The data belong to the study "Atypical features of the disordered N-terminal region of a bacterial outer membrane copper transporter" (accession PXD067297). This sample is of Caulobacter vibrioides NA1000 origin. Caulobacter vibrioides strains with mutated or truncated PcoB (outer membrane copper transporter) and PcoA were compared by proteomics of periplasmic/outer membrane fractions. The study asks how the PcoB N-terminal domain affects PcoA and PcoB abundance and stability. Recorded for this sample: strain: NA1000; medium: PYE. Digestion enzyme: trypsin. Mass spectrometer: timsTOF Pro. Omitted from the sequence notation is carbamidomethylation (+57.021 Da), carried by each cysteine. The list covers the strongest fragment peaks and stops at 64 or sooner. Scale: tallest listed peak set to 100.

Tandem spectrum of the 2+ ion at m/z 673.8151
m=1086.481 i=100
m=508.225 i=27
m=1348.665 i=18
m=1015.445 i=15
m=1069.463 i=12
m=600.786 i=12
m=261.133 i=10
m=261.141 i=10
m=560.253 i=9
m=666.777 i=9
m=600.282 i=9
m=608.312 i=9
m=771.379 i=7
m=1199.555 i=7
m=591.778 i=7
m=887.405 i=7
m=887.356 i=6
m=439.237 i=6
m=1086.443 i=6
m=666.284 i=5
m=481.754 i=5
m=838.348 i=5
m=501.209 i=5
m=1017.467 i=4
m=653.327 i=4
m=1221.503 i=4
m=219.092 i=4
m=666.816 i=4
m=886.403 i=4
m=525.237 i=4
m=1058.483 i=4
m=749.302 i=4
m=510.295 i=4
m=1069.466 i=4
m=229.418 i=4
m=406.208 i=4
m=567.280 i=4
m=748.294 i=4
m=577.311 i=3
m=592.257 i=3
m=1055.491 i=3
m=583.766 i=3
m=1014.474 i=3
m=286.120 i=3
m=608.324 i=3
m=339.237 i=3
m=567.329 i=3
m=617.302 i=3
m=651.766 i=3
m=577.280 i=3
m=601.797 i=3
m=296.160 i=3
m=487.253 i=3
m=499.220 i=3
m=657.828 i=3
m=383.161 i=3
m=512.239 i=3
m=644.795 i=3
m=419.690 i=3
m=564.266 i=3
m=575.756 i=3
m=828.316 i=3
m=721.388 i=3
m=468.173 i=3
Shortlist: {"KPNPGNYDEALE": 0.99}
PTMs: none
Formula: C58H87N15O22
Error: +0.5 ppm
Bond coverage: 6 of 11
From protein: Glucokinase (CCNA_02549, A0A0H3CAT2)
Protein positions: 30-41
Species: Caulobacter vibrioides
Measured neutral mass: 1345.616 Da
Cleavage: one end was not made by the enzyme
Explained peaks:
m=1086.481 i=100 b10
m=508.225 i=27 b9(2+)
m=1348.665 i=18 unassigned
m=1015.445 i=15 b9
m=1069.463 i=12 b10-17
m=600.786 i=12 b11(2+) iso1
m=261.133 i=10 unassigned
m=261.141 i=10 y2
m=560.253 i=9 unassigned
m=666.777 i=9 unassigned
m=600.282 i=9 b11(2+)
m=608.312 i=9 b6
m=771.379 i=7 b7
m=1199.555 i=7 b11
m=591.778 i=7 b11-17(2+)
m=887.405 i=7 unassigned
m=887.356 i=6 unassigned
m=439.237 i=6 unassigned
m=1086.443 i=6 unassigned
m=666.284 i=5 unassigned
m=481.754 i=5 unassigned
m=838.348 i=5 unassigned
m=501.209 i=5 unassigned
m=1017.467 i=4 unassigned
m=653.327 i=4 unassigned
m=1221.503 i=4 unassigned
m=219.092 i=4 unassigned
m=666.816 i=4 unassigned
m=886.403 i=4 b8
m=525.237 i=4 unassigned
m=1058.483 i=4 a10
m=749.302 i=4 unassigned
m=510.295 i=4 unassigned
m=1069.466 i=4 unassigned
m=229.418 i=4 unassigned
m=406.208 i=4 unassigned
m=567.280 i=4 unassigned
m=748.294 i=4 unassigned
m=577.311 i=3 unassigned
m=592.257 i=3 unassigned
m=1055.491 i=3 unassigned
m=583.766 i=3 unassigned
m=1014.474 i=3 unassigned
m=286.120 i=3 unassigned
m=608.324 i=3 unassigned
m=339.237 i=3 unassigned
m=567.329 i=3 unassigned
m=617.302 i=3 unassigned
m=651.766 i=3 unassigned
m=577.280 i=3 unassigned
m=601.797 i=3 unassigned
m=296.160 i=3 unassigned
m=487.253 i=3 unassigned
m=499.220 i=3 b9-18(2+)
m=657.828 i=3 unassigned
m=383.161 i=3 unassigned
m=512.239 i=3 unassigned
m=644.795 i=3 unassigned
m=419.690 i=3 unassigned
m=564.266 i=3 unassigned
m=575.756 i=3 unassigned
m=828.316 i=3 unassigned
m=721.388 i=3 unassigned
m=468.173 i=3 unassigned